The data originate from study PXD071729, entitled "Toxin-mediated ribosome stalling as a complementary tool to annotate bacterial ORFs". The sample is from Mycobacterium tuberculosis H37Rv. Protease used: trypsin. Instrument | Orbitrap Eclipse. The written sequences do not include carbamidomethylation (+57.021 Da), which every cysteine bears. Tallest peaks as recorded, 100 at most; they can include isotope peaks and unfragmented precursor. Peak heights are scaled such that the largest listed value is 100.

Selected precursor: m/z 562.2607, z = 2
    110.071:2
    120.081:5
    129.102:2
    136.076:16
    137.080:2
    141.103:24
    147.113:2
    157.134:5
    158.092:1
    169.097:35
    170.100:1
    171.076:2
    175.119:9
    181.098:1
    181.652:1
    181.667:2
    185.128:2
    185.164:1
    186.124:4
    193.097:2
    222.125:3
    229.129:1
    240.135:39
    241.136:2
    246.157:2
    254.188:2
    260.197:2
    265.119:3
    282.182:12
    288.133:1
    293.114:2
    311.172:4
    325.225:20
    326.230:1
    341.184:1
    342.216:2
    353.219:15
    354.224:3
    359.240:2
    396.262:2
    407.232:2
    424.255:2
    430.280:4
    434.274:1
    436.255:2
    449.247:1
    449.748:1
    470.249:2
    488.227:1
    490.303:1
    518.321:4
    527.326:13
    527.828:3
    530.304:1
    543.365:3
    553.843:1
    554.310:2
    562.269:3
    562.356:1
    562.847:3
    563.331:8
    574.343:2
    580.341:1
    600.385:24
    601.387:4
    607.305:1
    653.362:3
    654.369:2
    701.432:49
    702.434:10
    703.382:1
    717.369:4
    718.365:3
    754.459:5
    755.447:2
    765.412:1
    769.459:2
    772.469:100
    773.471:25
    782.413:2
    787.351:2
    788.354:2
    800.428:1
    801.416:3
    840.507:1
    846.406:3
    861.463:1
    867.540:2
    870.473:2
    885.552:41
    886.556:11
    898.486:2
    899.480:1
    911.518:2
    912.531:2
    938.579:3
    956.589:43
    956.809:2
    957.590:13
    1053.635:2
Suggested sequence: GGYEYFM[Oxidation]LK
Probability correct: 90%
Modified residues: oxidation on M7; Molecular formula: C53H74N10O15S; Share of listed intensity explained: 7%; Taxon: Mycobacterium tuberculosis; Residues the ladder does not order: G1-Y3
Labelled peaks: 136.08 -> imm. Y, 120.08 -> imm. F, 717.37 -> y_5, 653.36 -> y_5-CH4SO, 846.41 -> y_6, 782.41 -> y_6-CH4SO, 554.31 -> y_4, 137.08 -> imm. Y isotope, 260.20 -> y_2, 147.11 -> y_1, 654.37 -> y_5-CH4SO isotope, 407.23 -> y_3, 129.10 -> y_1-H2O, 490.30 -> y_4-CH4SO
Likely also present: APAIATGLALAR, 2+, precursor 562.84. Ions: 169.10 -> b_2, 175.12 -> y_1, 240.14 -> b_3, 246.16 -> y_2, 353.22 -> b_4, 359.24 -> y_3, 424.26 -> b_5, 430.28 -> y_4, 543.37 -> y_5, 600.39 -> y_6, 701.43 -> y_7, 772.47 -> y_8, 885.55 -> y_9, 956.59 -> y_10